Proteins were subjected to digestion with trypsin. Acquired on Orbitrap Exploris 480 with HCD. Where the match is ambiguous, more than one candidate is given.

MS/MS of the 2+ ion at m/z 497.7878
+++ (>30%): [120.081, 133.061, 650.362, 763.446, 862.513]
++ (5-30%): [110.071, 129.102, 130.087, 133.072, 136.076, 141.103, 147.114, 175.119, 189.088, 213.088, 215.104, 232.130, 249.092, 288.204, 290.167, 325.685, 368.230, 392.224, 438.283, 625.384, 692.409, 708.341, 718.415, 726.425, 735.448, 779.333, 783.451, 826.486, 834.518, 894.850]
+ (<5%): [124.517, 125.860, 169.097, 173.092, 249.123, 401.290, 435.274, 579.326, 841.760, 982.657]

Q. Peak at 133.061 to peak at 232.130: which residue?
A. A difference of 99.069 is observed; it matches valine (V), residue mass 99.068.

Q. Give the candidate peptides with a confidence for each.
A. APIRPDIVN 98%

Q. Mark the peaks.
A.
- y1, 133.061
- a2, 141.103
- b2, 169.097
- internal-PD, 213.088
- y2-NH3, 215.104
- y2, 232.130
- b6^2, 325.685
- b4, 438.283
- internal-PIRPD, 579.326
- b6, 650.362
- internal-PIRPDI, 692.409
- a7, 735.448
- b7, 763.446
- y7, 826.486
- a8, 834.518
- b8, 862.513

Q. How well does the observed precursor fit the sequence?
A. Theoretical m/z 497.7876; mass error +0.3 ppm.

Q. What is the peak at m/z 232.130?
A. The peak at m/z 232.130 is y2: the last 2 residues (VN), charge 1+.